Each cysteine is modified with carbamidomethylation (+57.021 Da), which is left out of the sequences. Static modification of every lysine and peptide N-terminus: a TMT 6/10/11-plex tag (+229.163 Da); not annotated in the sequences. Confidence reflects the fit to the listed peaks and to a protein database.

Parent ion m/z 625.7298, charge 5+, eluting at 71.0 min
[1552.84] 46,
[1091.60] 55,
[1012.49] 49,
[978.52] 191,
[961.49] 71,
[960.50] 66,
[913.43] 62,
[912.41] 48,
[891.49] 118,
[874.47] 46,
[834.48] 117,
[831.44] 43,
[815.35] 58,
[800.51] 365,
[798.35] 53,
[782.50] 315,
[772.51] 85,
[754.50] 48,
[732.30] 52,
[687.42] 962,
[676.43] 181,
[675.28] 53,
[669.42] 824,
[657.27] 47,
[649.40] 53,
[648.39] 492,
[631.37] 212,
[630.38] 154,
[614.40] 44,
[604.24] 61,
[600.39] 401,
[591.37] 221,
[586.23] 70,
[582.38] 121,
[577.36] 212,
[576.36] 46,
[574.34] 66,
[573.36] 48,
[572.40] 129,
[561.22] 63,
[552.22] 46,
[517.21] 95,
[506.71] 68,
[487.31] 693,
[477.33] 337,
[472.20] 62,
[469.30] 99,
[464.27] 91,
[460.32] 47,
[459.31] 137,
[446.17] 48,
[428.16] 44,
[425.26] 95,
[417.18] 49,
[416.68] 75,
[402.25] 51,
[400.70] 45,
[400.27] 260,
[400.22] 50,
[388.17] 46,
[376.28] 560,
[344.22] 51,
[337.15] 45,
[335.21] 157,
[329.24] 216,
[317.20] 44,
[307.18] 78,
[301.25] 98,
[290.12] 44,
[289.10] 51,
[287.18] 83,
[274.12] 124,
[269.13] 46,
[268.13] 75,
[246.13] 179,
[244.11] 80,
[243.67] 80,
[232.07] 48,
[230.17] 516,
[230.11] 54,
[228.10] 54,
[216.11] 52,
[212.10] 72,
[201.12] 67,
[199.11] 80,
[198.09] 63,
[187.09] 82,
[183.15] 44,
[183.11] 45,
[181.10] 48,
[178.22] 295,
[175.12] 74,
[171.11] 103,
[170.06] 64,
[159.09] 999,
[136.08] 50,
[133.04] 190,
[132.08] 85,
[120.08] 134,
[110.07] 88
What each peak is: 376.28 is y1 +K, 477.33 is y2 +T, 591.37 is y3 +N, 648.39 is y4 +G, 834.48 is y5 +W, 891.49 is y6 +G, 978.52 is y7 +S, 1091.60 is y8 +I, 329.24 is b1 +V, 400.27 is b2 +A, 487.31 is b3 +S, 600.39 is b4 +I, 687.42 is b5 +S, 800.51 is b6 +L, 574.34 is y3-NH3, 287.18 is y3-H2O 2+, 630.38 is y4-H2O, 961.49 is y7-NH3, 469.30 is b3-H2O, 582.38 is b4-H2O, 669.42 is b5-H2O, 782.50 is b6-H2O, 301.25 is a1, 459.31 is a3, 572.40 is a4, 772.51 is a6, 171.11 is internal-PT-CO, 181.10 is internal-PT-H2O, 183.11 is internal-SI-H2O, 199.11 is internal-PT, 201.12 is internal-SI, 212.10 is internal-TQ-H2O, 216.11 is internal-GW-CO, 230.11 is internal-TQ, 232.07 is internal-CA, 244.11 is internal-GW, 246.13 is internal-CL-CO, 274.12 is internal-CL, 289.10 is internal-QC, 388.17 is internal-SGWG, 446.17 is internal-PTSC, 517.21 is internal-PTSCA, 604.24 is internal-PTSCAS, 133.04 is Imm-C(cam), 159.09 is Imm-W, 230.17 is cleaved tag
Match: VASISLPTSCASAGTQCLISGWGNTK
Est. probability: 99%
Formula: C128[13C]8H224N34[15N]2O43S2
Matched intensity: 72%
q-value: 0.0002
Organism: Bos taurus
Probable co-eluting peptide: SFLVWVNEEDHLR, charge 3, m/z 625.00; its peaks: 175.12 is y1, 425.26 is y3, 464.27 is b2, 577.36 is b3, 676.43 is b4, 912.41 is y7

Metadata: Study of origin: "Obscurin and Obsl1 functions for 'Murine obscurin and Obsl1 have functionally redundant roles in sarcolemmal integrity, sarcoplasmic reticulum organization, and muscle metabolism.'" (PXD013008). Sampled organism(s): Mus musculus. Recorded for this sample: run type: fraction series; material: soleus muscle. Proteins were cut into peptides with trypsin. MS/MS on LTQ Orbitrap Elite, fragmentation by HCD.